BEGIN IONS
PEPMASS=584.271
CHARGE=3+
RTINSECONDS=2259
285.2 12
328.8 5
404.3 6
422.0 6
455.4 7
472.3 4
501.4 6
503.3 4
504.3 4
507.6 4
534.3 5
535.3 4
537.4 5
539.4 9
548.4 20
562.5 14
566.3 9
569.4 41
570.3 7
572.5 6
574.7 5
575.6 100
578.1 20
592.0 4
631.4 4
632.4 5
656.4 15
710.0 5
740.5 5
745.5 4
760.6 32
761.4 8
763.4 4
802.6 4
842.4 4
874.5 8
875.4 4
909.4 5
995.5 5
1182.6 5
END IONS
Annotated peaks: y4 = 472.3, y5 +P = 569.4, y5++ = 285.2, y6 +S = 656.4, y6++ = 328.8, y7 +W = 842.4, y7++ = 422.0, b8 = 909.4, b9++ +W = 548.4, b10 +S = 1182.6, b10++ = 592.0, b13++ +PEA = 740.5, b9-H2O++ = 539.4, b11-H2O++ = 631.4, y5 iso1 = 570.3
Assignment: LHC(+57.02)TPQGDWSPEAPR 90%
Chemical formula: C75H111N23O24S
Intensity explained: 34%
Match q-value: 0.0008
Protein match: Complement receptor type 1 (CR1, P17927)
Organism: Homo sapiens
Measured neutral mass: 1749.791 Da
Peptide ends: one end was not made by the enzyme

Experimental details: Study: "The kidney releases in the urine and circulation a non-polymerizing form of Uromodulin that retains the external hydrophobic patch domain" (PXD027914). The sample analysed here came from Homo sapiens. Conditions of this sample: method: Orbitrap Fusion Lumos, trypsin digest, CID. For digestion, trypsin was used. Fragment ions were generated by CID. Fragments were measured at unit resolution, so match them within 0.5 m/z.